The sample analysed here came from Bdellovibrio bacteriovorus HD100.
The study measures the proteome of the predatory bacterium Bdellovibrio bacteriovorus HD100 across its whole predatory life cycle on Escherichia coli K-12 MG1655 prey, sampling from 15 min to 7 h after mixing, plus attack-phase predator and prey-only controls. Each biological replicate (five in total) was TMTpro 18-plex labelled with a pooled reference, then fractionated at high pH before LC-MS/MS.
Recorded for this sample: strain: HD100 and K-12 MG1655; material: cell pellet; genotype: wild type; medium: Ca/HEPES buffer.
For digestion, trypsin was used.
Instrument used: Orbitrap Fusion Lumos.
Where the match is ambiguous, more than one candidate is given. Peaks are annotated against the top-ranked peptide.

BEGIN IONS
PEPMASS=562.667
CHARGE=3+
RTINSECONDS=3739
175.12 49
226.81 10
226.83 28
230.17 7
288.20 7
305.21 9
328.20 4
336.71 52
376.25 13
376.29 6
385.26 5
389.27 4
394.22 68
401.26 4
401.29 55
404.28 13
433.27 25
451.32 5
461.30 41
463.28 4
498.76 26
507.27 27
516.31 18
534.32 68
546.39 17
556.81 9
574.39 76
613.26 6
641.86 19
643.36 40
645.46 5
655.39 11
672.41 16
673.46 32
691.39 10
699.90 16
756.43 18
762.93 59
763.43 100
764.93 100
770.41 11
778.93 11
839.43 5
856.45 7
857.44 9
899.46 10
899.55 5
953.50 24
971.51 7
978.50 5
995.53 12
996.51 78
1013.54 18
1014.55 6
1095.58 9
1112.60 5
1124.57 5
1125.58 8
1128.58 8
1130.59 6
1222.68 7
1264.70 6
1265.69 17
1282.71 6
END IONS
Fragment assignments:
m/z 175.12: y_1 +R
m/z 288.20: y_2 +I
m/z 401.29: y_3 +I
m/z 516.31: y_4 +D
m/z 672.41: y_5 +R
m/z 336.71: y_5++
m/z 394.22: y_6++ +D
m/z 1013.54: y_8 +PE
m/z 507.27: y_8++
m/z 1112.60: y_9 +V
m/z 556.81: y_9++
m/z 1282.71: y_11 +GL
m/z 641.86: y_11++
m/z 404.28: b_1 +[TMTpro]-V
m/z 461.30: b_2 +G
m/z 574.39: b_3 +L
m/z 673.46: b_4 +V
m/z 899.55: b_6 +PE
m/z 643.36: b_9++ +DRD
m/z 699.90: b_10++ +I
m/z 756.43: b_11++ +I
m/z 655.39: y_5-NH3
m/z 328.20: y_5-NH3++
m/z 770.41: y_6-NH3
m/z 899.46: y_7-NH3
m/z 995.53: y_8-H2O
m/z 996.51: y_8-NH3
m/z 498.76: y_8-NH3++
m/z 1095.58: y_9-NH3
m/z 1264.70: y_11-H2O
m/z 1265.69: y_11-NH3
m/z 691.39: b_10-NH3++
m/z 376.29: a_1
m/z 546.39: a_3
m/z 645.46: a_4
m/z 613.26: internal-PEDRD
m/z 305.21: whole tag
Match: [TMTpro]-VGLVPEDRDIIR [99%]
Modifications: a TMTpro tag on the N-terminus | Chemical formula: C68[13C]7H129N19[15N]2O22 | Calculated monoisotopic mass: 1684.9797 Da | Matched intensity: 61% | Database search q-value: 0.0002 | Source protein: GTPase Der (engA, Q6MLR3) | Residues: 101-112 | Neutral mass: 1684.979 Da